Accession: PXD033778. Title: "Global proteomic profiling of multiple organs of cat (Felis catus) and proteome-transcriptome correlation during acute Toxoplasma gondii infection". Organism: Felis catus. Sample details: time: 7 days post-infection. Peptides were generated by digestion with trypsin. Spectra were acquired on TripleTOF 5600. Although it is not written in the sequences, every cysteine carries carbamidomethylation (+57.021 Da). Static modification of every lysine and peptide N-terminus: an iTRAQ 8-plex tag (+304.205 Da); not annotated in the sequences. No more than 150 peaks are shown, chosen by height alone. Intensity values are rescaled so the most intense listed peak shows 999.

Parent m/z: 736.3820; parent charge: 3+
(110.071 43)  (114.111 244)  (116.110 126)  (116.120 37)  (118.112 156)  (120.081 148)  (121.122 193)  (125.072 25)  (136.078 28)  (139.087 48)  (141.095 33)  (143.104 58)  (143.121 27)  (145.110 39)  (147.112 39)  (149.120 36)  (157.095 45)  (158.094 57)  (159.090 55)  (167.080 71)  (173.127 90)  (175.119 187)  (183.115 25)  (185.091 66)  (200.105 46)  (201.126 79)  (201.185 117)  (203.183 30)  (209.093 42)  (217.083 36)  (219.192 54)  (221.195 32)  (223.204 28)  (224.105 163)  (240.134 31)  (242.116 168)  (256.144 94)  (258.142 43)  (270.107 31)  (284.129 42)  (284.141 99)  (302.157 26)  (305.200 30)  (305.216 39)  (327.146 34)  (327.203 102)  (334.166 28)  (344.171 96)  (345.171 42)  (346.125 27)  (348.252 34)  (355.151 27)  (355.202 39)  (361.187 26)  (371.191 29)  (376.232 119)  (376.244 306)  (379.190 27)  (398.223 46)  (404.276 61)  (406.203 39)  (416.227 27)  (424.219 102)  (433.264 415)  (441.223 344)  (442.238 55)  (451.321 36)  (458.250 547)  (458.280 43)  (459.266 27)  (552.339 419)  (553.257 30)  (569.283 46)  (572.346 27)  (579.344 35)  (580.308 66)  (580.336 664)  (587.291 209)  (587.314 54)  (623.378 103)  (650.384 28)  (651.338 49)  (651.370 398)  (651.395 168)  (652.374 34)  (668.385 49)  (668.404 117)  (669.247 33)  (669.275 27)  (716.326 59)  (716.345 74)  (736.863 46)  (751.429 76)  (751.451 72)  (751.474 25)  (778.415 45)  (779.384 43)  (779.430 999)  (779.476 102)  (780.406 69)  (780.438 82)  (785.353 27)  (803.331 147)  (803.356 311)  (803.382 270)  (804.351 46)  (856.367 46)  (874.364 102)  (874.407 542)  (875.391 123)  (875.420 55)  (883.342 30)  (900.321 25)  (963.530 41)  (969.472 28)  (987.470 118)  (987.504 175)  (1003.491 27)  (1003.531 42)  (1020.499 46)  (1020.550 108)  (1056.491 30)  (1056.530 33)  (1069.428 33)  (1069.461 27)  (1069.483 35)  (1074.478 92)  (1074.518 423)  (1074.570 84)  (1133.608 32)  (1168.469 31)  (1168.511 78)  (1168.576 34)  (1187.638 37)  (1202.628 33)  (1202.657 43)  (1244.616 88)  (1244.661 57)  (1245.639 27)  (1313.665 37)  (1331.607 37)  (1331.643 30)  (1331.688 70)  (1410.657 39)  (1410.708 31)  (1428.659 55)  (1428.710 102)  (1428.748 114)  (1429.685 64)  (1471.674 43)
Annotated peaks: 175.119 -> y1+ +R; 458.250 -> y3+ +PW; 587.291 -> y4+ +E; 716.345 -> y5+ +E; 803.356 -> y6+ +S; 874.407 -> y7+ +A; 987.504 -> y8+ +L; 1074.518 -> y9+ +S; 1244.616 -> y11+ +GL; 1331.643 -> y12+ +S; 1428.710 -> y13+ +P; 376.244 -> b1+ +A; 433.264 -> b2+ +G; 580.336 -> b3+ +F; 651.370 -> b4+ +A; 779.430 -> b5+ +Q; 963.530 -> b7+ +PS; 1020.550 -> b8+ +G; 1133.608 -> b9+ +L; 158.094 -> y1-NH3+; 344.171 -> y2-NH3+; 441.223 -> y3-NH3+; 569.283 -> y4-H2O+; 785.353 -> y6-H2O+; 969.472 -> y8-H2O+; 1056.491 -> y9-H2O+; 1313.665 -> y12-H2O+; 1410.708 -> y13-H2O+; 1003.531 -> b8-NH3+; 1202.657 -> b10-H2O+; 348.252 -> a1+; 552.339 -> a3+; 623.378 -> a4+; 157.095 -> internal PS-CO; 167.080 -> internal PS-H2O; 185.091 -> internal PS; 217.083 -> internal SE; 240.134 -> internal SGL-H2O; 256.144 -> internal PW-CO; 258.142 -> internal SGL; 284.141 -> internal PW; 346.125 -> internal SEE; 159.090 -> imm(W); 114.111 -> reporter; 116.110 -> reporter; 116.120 -> reporter; 118.112 -> reporter; 121.122 -> reporter; 345.171 -> y2-NH3+ isotope; 652.374 -> b4+ isotope; 780.438 -> b5+ isotope
Sequence: AGFAQPSGLSLASEEPWR - confident
Calculated mass: 2206.1325 Da
Precursor error: -3.8 ppm
Share of listed intensity explained: 60%
Protein's organism: Felis catus
Precursor neutral mass: 2206.124 Da
Residues the ladder does not order: P16-W17